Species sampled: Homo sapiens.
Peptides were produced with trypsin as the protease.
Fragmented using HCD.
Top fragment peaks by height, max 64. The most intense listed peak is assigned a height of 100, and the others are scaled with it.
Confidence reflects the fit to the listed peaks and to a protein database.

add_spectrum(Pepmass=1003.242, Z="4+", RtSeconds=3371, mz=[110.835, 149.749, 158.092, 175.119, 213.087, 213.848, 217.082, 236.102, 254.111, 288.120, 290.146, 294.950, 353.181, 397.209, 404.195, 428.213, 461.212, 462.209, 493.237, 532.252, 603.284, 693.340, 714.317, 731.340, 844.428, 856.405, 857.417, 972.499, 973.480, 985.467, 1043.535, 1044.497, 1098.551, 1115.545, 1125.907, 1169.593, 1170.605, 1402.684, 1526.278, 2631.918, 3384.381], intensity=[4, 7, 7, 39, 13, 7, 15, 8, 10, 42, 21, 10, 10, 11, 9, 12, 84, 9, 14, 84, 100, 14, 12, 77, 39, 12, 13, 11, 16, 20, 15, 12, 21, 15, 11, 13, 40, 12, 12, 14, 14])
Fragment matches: 158.092 (y1-NH3) | 175.119 (y1) | 213.087 (int PD) | 217.082 (int DT) | 288.120 (int ADT) | 290.146 (y2) | 397.209 (int PDLA) | 404.195 (y3) | 428.213 (int QLAD) | 461.212 (y4) | 493.237 (b9^2) | 532.252 (y5) | 603.284 (y6) | 693.340 (b13^2) | 714.317 (y7-NH3) | 731.340 (y7) | 844.428 (y8) | 856.405 (b17-H2O^2) | 857.417 (b8) | 972.499 (y9) | 985.467 (b9) | 1043.535 (y10) | 1098.551 (b10) | 1169.593 (b11)
Likeliest peptide: EGIFHSSVQLADTSEAGPSSVPDLALASEAAQLQAAGNDR
Estimated confidence: 0.90
Not ruled out: nothing close
Modified residues: none
Share of listed intensity explained: 77%
Source protein: Pro-interleukin-16 (IL16, Q14005)
Position in protein: 54-93
Taxon: Homo sapiens
Observed mass: 4008.939 Da